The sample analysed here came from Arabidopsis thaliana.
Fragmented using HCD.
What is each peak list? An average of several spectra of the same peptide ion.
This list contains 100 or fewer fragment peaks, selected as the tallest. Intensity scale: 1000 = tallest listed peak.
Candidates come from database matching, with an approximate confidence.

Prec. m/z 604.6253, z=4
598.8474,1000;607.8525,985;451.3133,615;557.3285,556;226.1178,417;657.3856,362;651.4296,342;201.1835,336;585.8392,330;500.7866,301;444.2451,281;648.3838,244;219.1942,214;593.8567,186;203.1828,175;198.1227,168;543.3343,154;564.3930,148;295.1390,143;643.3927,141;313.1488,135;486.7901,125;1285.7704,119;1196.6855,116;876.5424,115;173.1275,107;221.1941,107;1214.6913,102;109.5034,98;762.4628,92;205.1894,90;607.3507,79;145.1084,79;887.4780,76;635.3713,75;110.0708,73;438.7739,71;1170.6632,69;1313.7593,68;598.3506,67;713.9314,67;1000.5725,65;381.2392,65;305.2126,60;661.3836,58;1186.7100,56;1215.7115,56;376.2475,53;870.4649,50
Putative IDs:
- [iTRAQ8plex]-AERPELLTVILPQSLK[iTRAQ8plex] | confident
Molecular formula: C96[13C]14H191N27[15N]2O30
Theoretical neutral mass: 2414.4722 Da
Bond coverage: 12 of 15
Fragment ions: 198.1227 is PQ-CO internal | 226.1178 is PQ internal | 295.1390 is PQS-H2O internal | 305.2126 is tag ion | 313.1488 is PQS internal | 376.2475 is b1 | 381.2392 is y4-H2O++ | 438.7739 is y5++ | 444.2451 is b5++ | 451.3133 is y1 | 500.7866 is b6++ | 543.3343 is y7-NH3++ | 557.3285 is b7++ | 564.3930 is y2 | 598.8474 is b8-H2O++ | 607.8525 is b8++ | 648.3838 is b9-H2O++ | 651.4296 is y3 | 657.3856 is b9++ | 661.3836 is b3 | 713.9314 is b10++ | 762.4628 is y4-NH3 | 870.4649 is b5-NH3 | 876.5424 is y5 | 887.4780 is b5 | 1000.5725 is b6 | 1186.7100 is a8 | 1196.6855 is b8-H2O | 1214.6913 is b8 | 1215.7115 is b8 13C | 1285.7704 is y9-NH3 | 1313.7593 is b9